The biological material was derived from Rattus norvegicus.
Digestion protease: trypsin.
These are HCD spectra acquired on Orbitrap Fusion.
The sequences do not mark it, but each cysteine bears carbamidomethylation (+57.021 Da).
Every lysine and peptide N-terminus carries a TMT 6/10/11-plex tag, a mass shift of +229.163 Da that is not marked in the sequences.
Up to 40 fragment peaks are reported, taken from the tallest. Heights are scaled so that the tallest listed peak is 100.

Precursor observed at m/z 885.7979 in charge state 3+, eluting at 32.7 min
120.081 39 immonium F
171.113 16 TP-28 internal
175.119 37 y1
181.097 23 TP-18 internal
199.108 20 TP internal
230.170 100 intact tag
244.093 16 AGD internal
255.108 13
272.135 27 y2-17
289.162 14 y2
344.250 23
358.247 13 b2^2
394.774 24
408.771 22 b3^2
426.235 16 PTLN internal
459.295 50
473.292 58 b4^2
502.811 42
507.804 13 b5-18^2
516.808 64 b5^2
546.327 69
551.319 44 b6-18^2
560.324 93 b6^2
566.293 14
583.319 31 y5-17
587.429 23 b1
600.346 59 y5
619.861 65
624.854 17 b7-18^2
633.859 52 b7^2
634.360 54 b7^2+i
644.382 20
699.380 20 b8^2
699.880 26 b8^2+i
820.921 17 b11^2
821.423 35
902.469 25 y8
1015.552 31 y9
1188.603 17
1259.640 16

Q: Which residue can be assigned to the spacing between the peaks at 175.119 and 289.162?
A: gap=114.043; residue=asparagine (N); residue mass=114.043

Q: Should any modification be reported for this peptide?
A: No, nothing to report.

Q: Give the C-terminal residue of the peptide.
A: Arginine, i.e. R.

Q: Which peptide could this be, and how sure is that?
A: KQTESSFMAGDINSTPTLNR
Chance of being right: 99%
Other candidates: none in contention

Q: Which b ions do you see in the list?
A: b1, b2, b3, b4, b5, b6, b7, b8 and b11.

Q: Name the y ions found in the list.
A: y1, y2, y5, y8 and y9.

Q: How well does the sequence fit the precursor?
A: The calculated value is m/z 885.7986, and the resulting error is -0.8 ppm.

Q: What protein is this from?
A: Adhesion G protein-coupled receptor L1 (Adgrl1, O88917), residues 1202 to 1221.